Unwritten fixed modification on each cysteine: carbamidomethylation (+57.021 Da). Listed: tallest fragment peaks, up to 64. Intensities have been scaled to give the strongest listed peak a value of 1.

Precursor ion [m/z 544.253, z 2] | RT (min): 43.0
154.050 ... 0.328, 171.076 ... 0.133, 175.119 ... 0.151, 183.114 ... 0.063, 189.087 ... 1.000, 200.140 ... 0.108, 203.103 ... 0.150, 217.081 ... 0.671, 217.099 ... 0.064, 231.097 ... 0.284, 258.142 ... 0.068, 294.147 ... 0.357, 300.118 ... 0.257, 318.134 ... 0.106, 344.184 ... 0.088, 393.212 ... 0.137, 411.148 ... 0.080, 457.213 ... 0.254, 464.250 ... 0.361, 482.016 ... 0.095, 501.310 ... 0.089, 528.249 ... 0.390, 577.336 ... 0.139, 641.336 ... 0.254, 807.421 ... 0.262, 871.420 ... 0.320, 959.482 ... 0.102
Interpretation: SETEIAYM(+15.99)K
Match confidence: near certain, 99%
Theoretical neutral mass: 1086.4903 Da | Protein's organism: Pseudomonas aeruginosa | Observed mass: 1086.491 Da | Residues whose order the peaks leave open: S1-E2, M8-K9
Peak assignments:
a2 189.087
ET-CO internal 203.103
b2 217.081
ET internal 231.097
y2 294.147
b3-H2O 300.118
b3 318.134
TEI internal 344.184
y3-CH4SO 393.212
y3 457.213
y4-CH4SO 464.250
y4 528.249
y5-CH4SO 577.336
y5 641.336
y7-CH4SO 807.421
y7 871.420

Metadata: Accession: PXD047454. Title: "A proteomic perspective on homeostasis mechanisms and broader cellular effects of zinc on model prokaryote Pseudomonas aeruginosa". Source organism: Pseudomonas aeruginosa PAO1. Recorded for this sample: material: cells; medium: M9 minimal medium; time: 16 h (mid-log phase). The peptides come from proteins digested with trypsin. Acquired on Q Exactive.